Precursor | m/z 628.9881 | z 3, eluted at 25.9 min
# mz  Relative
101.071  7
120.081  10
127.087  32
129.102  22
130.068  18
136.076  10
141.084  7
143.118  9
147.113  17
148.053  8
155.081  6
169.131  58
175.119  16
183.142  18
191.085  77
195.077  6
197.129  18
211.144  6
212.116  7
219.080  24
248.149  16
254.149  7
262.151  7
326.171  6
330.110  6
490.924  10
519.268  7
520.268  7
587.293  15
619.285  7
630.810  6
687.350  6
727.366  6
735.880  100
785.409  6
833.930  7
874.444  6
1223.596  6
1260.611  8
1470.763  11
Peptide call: M(ox)APVPLDD(cam)SNRPASLTK
Posterior probability: 20%
Next best: M(ox)APVPLD(cam)DSNRPASLTK, 15%
Peak identities under the best match:
m/z 735.880: y13 2+
m/z 191.085: a2
m/z 169.131: internal-PV-CO
m/z 219.080: b2
m/z 129.102: y1-H2O
m/z 197.129: internal-PV
m/z 147.113: y1
m/z 1470.763: y13
m/z 1260.611: y11
m/z 833.930: y15 2+
m/z 785.409: y14 2+
m/z 211.144: internal-PL
m/z 630.810: y11 2+
m/z 687.350: y12 2+
m/z 727.366: y13-NH3 2+
m/z 326.171: internal-PLD
m/z 155.081: b2-CH4SO

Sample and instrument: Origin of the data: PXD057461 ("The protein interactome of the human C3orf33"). Species: Homo sapiens. Sample conditions: strain: U2OS; material: cells; genotype: stable expression of 3xFlag-tagged C3orf33; treatment: anti-Flag affinity purification; medium: DMEM high glucose with 10% FBS; extract: anti-Flag bead eluate (3xFlag peptide competition). Peptides were produced with trypsin as the protease. What were the spectra measured on? Q Exactive.